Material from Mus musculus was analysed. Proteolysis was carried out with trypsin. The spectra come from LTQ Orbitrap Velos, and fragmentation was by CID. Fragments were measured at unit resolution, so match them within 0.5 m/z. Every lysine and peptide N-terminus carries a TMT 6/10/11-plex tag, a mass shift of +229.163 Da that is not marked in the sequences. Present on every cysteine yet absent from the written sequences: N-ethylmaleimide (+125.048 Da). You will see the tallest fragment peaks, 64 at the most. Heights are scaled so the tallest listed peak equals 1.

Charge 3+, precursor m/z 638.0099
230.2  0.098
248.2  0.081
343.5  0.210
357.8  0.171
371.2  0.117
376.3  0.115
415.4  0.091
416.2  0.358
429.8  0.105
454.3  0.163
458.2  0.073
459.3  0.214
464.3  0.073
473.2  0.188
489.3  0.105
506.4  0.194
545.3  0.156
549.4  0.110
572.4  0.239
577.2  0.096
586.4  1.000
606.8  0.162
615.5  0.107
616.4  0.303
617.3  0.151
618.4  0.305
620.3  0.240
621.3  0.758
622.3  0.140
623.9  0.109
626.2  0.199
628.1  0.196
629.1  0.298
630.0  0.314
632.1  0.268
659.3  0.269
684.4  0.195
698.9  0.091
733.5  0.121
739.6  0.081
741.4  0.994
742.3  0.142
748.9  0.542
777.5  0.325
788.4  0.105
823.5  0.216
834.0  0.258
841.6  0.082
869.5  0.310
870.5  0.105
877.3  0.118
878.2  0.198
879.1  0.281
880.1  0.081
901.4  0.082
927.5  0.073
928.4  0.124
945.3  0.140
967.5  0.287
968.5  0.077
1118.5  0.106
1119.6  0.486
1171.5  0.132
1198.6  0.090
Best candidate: ARQEGSSPEPVEGLAR
Confidence: 99%
Modifications: only the fixed ones
Formula: C77[13C]4H135N24[15N]O28
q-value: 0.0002
Measured neutral mass: 1911.008 Da
Order not fixed by the main ion series: A1-E4, G5-S6, P8-E9, P10-V11
Peaks accounted for:
230.2  0.098 "?"
248.2  0.081 "?"
343.5  0.210 "?"
357.8  0.171 "b4²⁺"
371.2  0.117 "y7²⁺"
376.3  0.115 "?"
415.4  0.091 "?"
416.2  0.358 "y4"
429.8  0.105 "b6²⁺"
454.3  0.163 "?"
458.2  0.073 "?"
459.3  0.214 "?"
464.3  0.073 "b7-H2O²⁺"
473.2  0.188 "b7²⁺"
489.3  0.105 "?"
506.4  0.194 "?"
545.3  0.156 "y5"
549.4  0.110 "?"
572.4  0.239 "?"
577.2  0.096 "?"
586.4  1.000 "b9²⁺"
606.8  0.162 "?"
615.5  0.107 "?"
616.4  0.303 "?"
617.3  0.151 "?"
618.4  0.305 "?"
620.3  0.240 "?"
621.3  0.758 "?"
622.3  0.140 "?"
623.9  0.109 "?"
626.2  0.199 "?"
628.1  0.196 "?"
629.1  0.298 "?"
630.0  0.314 "?"
632.1  0.268 "precursor-H2O³⁺"
659.3  0.269 "?"
684.4  0.195 "b11²⁺"
698.9  0.091 "?"
733.5  0.121 "?"
739.6  0.081 "?"
741.4  0.994 "y7"
742.3  0.142 "y7+i"
748.9  0.542 "b12²⁺"
777.5  0.325 "b13²⁺"
788.4  0.105 "?"
823.5  0.216 "?"
834.0  0.258 "b14²⁺"
841.6  0.082 "?"
869.5  0.310 "b15²⁺"
870.5  0.105 "?"
877.3  0.118 "?"
878.2  0.198 "?"
879.1  0.281 "?"
880.1  0.081 "?"
901.4  0.082 "?"
927.5  0.073 "b7-H2O"
928.4  0.124 "b7-NH3"
945.3  0.140 "b7"
967.5  0.287 "y9"
968.5  0.077 "y9+i"
1118.5  0.106 "?"
1119.6  0.486 "?"
1171.5  0.132 "b9"
1198.6  0.090 "y12"